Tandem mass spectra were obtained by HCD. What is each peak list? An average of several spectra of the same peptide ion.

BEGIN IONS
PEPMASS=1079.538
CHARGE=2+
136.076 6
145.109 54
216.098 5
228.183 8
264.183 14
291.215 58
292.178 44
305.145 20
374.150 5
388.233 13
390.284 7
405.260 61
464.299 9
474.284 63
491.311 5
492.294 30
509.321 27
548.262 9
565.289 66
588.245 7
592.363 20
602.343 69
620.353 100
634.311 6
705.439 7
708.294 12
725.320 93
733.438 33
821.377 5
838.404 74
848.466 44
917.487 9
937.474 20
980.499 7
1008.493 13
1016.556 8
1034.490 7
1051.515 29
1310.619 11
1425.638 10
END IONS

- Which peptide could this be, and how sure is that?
  - (itraq4)-FLSQIDC(cam)VNVLC(cam)C(cam)NK(itraq4) [99%]

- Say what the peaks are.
  145.109 whole tag | 216.098 SQ internal | 264.183 a1 | 291.215 y1 | 292.178 b1 | 374.150 C(cam)VN internal | 388.233 y2-17 | 405.260 b2 | 464.299 a3 | 474.284 b3-18 | 492.294 b3 | 548.262 y3-17 | 565.289 y3 | 592.363 a4 | 602.343 b4-18 | 620.353 b4 | 705.439 a5 | 708.294 y4-17 | 725.320 y4 | 733.438 b5 | 821.377 y5-17 | 838.404 y5 | 848.466 b6 | 937.474 y6 | 980.499 a7 | 1008.493 b7 | 1034.490 y7-17 | 1051.515 y7 | 1310.619 y9 | 1425.638 y10

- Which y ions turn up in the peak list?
  y1, y3, y4, y5, y6, y7, y9 and y10.

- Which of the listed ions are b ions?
  b1, b2, b3, b4, b5, b6 and b7.

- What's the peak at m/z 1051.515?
  m/z 1051.515: y7, the last 7 residues (NVLCCNK), charge 1+.